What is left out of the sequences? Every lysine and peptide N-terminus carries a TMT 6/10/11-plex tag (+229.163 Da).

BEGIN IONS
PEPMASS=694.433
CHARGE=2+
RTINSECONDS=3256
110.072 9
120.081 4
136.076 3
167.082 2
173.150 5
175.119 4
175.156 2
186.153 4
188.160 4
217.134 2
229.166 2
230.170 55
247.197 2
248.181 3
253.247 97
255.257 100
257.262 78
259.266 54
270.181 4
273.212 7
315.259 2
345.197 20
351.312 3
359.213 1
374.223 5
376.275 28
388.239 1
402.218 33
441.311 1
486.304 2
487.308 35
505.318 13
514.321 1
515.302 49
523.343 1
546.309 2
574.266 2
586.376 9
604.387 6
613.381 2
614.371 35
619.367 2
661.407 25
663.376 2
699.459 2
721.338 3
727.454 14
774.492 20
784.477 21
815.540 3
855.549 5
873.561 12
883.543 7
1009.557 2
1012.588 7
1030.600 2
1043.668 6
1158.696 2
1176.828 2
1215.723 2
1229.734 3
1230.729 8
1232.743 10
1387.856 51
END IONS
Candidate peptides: {"DGIVLGVEK": "firm"}
PTMs: only the fixed ones
Elemental formula: C57[13C]8H112N12[15N]2O18
Monoisotopic mass: 1386.8488 Da
Share of listed intensity explained: 51%
Bonds covered: 8 of 8
From protein: Proteasome subunit alpha type (KIW84_012258, A0A9D5BHA0)
Position in protein: 67-75
Neutral mass: 1386.851 Da
Ions assigned: 230.170 (cleaved tag) | 270.181 (internal GIV) | 345.197 (b1) | 374.223 (a2) | 376.275 (y1) | 402.218 (b2) | 487.308 (a3) | 505.318 (y2) | 515.302 (b3) | 586.376 (y3-H2O) | 604.387 (y3) | 614.371 (b4) | 661.407 (y4) | 699.459 (a5) | 727.454 (b5) | 774.492 (y5) | 784.477 (b6) | 855.549 (y6-H2O) | 873.561 (y6) | 883.543 (b7) | 1012.588 (b8) | 1043.668 (y8) | 1387.856 (prec)

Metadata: The sample originates from Lathyrus oleraceus subsp. oleraceus. Sample conditions: material: seed protein isolate. The digesting enzyme was trypsin. Instrument | Q Exactive.